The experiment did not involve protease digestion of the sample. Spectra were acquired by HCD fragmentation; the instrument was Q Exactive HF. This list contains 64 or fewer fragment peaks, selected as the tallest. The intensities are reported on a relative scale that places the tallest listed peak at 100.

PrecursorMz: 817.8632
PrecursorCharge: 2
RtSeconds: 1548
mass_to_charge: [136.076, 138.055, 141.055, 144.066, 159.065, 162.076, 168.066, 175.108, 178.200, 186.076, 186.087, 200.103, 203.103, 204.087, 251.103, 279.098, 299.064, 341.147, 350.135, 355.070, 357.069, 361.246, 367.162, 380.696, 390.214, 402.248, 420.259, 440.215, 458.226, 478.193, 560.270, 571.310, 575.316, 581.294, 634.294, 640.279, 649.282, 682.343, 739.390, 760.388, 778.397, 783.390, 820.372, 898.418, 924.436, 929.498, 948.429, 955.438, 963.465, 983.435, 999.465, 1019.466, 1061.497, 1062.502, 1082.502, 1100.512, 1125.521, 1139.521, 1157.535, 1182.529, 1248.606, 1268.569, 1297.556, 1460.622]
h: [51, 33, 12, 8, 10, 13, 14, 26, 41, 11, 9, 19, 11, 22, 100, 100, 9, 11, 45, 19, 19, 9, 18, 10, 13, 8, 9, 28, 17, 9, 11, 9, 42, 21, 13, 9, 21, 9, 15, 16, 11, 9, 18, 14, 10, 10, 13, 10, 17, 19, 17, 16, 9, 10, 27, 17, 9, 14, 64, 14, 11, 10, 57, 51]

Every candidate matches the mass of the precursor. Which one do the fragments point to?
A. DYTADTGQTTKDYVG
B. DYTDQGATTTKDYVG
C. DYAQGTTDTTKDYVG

C.

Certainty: confident, 99%
Annotation: a2 = 251.103 | b2 = 279.098 | y11 = 1157.535 | b12 = 1297.556 | immonium Y = 136.076 | b13 = 1460.622 | b3 = 350.135 | y10-18 = 1082.502 | y2 = 175.108 | b12^2+ = 649.282 | y5 = 581.294 | internal AQ = 200.103 | y9 = 999.465 | y10 = 1100.512 | b11 = 1182.529 | y11-18 = 1139.521 | y8 = 898.418 | y12-18^2+ = 634.294 | internal TT = 203.103 | y12-17 = 1268.569 | internal QG = 186.087 | y7 = 783.390 | y6 = 682.343 | b4 = 478.193 | b12-18^2+ = 640.279